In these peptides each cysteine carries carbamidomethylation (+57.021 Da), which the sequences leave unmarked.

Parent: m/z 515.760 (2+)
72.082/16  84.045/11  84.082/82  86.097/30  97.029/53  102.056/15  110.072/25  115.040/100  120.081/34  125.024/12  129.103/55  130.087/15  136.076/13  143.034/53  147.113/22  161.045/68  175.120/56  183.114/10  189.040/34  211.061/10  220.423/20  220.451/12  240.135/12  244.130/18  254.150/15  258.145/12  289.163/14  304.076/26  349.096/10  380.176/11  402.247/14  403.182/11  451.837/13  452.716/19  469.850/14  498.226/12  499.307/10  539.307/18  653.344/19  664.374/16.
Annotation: y1 +R 175.120, y2 +N 289.163, y3 +L 402.247, y4 +H 539.307, y5 +N 653.344, a1 102.056, immonium E-18 84.045, immonium L/I 86.097, immonium H 110.072, immonium F 120.081
Best hit: ETFNHLNR [0.99]
Modified residues: none
Calculated mass: 1029.4992 Da
Backbone bonds with an ion: 5 of 7
Protein: Ras-related protein Rab-2 (PF3D7_1231100, Q8I5A9)
Protein positions: 93-100
Measured neutral mass: 1029.505 Da

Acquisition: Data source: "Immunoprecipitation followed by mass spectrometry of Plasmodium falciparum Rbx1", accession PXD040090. Sample origin: Plasmodium falciparum 3D7. The sample: genotype: episomal PfRbx1-myc expression; treatment: Myc-Trap immunoprecipitation; extract: anti-Myc immunoprecipitate eluate. The peptides result from digestion with trypsin. Measured on Q Exactive HF (HCD).